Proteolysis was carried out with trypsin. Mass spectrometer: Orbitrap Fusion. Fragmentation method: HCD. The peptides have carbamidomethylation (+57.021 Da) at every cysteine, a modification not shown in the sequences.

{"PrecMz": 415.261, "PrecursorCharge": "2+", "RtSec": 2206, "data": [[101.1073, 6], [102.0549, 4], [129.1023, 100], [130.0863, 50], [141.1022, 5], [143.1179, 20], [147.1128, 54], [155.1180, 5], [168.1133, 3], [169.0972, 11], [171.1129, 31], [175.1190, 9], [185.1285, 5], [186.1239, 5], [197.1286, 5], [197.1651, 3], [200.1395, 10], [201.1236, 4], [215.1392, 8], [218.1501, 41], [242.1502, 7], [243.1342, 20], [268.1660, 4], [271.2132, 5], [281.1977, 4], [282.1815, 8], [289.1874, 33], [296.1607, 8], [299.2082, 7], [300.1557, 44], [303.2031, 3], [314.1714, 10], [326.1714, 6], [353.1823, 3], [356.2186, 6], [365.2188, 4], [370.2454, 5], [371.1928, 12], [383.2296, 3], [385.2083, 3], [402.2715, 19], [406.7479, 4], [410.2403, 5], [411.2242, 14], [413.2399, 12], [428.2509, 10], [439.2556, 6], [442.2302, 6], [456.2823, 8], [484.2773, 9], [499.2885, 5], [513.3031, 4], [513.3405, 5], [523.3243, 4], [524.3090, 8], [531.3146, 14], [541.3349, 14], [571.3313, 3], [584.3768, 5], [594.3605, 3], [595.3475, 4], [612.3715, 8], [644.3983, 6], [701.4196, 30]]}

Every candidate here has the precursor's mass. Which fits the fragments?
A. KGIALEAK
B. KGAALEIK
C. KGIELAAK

KGIELAAK (C). In terms of matched b and y ions, the counts are 9 for A, 4 for B and 12 for C.

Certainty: firm, 99%
Explained peaks: y1 147.1128 | y2 218.1501 | y3 289.1874 | y4 402.2715 | y5 531.3146 | y6 644.3983 | y7 701.4196 | b2 186.1239 | b3 299.2082 | b4 428.2509 | b5 541.3349 | b6 612.3715 | y1-H2O 129.1023 | y1-NH3 130.0863 | y2-H2O 200.1395 | y2-NH3 201.1236 | y5-H2O 513.3031 | b2-H2O 168.1133 | b2-NH3 169.0972 | b3-H2O 281.1977 | b3-NH3 282.1815 | b4-H2O 410.2403 | b4-NH3 411.2242 | b5-H2O 523.3243 | b5-NH3 524.3090 | b6-H2O 594.3605 | b6-NH3 595.3475 | a1 101.1073 | a3 271.2132 | a5 513.3405 | a6 584.3768 | parent-NH3++ 406.7479 | int GI-CO 143.1179 | int GI 171.1129 | int LA 185.1285 | int IE-CO 215.1392 | int IE 243.1342 | int ELA-H2O 296.1607 | int GIE 300.1557 | int ELA 314.1714 | int IEL 356.2186 | int ELAA 385.2083 | int GIEL 413.2399 | E immonium 102.0549